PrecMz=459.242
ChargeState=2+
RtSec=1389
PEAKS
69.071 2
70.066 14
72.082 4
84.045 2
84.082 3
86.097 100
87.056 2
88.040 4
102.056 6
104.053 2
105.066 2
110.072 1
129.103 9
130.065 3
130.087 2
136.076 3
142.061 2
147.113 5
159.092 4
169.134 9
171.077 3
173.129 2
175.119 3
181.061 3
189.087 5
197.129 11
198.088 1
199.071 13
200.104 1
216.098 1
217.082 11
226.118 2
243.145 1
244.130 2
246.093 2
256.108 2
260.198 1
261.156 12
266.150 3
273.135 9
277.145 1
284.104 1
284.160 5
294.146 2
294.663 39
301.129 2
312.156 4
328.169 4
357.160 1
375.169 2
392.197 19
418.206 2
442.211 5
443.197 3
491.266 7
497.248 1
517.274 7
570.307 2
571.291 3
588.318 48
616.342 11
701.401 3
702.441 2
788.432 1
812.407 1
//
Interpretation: ESIPVMNK
Confidence: confident, 99%
Mods: none | Formula: C39H68N10O13S | Calculated monoisotopic mass: 916.4688 Da | Neutral mass: 916.469 Da
Assignments: {"y1": 147.113, "y2": 261.156, "y3": 392.197, "y4": 491.266, "y5": 588.318, "y5++": 294.663, "y6": 701.401, "y7": 788.432, "b2": 217.082, "y1-H2O": 129.103, "y1-NH3": 130.087, "y2-H2O": 243.145, "y2-NH3": 244.130, "y3-NH3": 375.169, "y5-NH3": 571.291, "b2-H2O": 199.071, "b3-H2O": 312.156, "a1": 102.056, "a2": 189.087, "PV-CO internal": 169.134, "PV internal": 197.129, "MN internal": 246.093, "PVM internal": 328.169, "PVMN internal": 442.211, "imm. P": 70.066, "imm. V": 72.082, "imm. E-H2O": 84.045, "imm. K-NH3": 84.082, "imm. L/I": 86.097, "imm. N": 87.056, "imm. M": 104.053}

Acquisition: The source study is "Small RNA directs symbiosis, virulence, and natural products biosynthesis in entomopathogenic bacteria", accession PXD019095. In terms of species, the sample is from Photorhabdus laumondii. Cleaved with trypsin. The mass spectrometer was Q Exactive.